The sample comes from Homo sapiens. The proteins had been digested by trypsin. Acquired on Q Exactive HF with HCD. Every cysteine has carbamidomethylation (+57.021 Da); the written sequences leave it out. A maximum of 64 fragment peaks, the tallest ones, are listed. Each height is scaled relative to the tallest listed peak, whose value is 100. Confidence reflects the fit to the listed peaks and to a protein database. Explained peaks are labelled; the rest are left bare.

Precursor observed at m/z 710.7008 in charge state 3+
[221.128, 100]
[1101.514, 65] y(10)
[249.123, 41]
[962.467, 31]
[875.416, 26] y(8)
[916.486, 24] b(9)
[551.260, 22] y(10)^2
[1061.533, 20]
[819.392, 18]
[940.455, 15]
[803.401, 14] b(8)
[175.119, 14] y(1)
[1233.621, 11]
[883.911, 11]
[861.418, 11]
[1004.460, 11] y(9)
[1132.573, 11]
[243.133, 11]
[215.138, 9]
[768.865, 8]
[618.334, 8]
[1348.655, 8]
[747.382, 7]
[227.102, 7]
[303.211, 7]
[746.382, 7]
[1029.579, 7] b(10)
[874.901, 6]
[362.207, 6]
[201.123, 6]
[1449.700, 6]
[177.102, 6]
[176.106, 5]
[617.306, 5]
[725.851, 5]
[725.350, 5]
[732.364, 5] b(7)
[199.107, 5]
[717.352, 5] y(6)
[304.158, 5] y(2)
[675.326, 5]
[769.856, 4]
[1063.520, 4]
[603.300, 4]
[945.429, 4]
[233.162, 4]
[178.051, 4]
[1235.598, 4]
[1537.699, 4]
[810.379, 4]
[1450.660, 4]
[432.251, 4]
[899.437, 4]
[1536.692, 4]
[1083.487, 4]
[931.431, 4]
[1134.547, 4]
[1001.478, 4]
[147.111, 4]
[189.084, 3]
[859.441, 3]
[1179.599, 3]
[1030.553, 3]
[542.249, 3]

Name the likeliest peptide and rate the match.
AVGKDNFALIPEGTNGIEER [confident, 99%]
Another precursor seems to contribute: TFLETSTDTAVTNEWEKR (3+, m/z 710.01): 249.123 b(2), 303.211 y(2), 362.207 b(3), 618.334 y(4), 861.418 y(6), 962.467 y(7), 1061.533 y(8), 1132.573 y(9), 1233.621 y(10), 1449.700 y(12)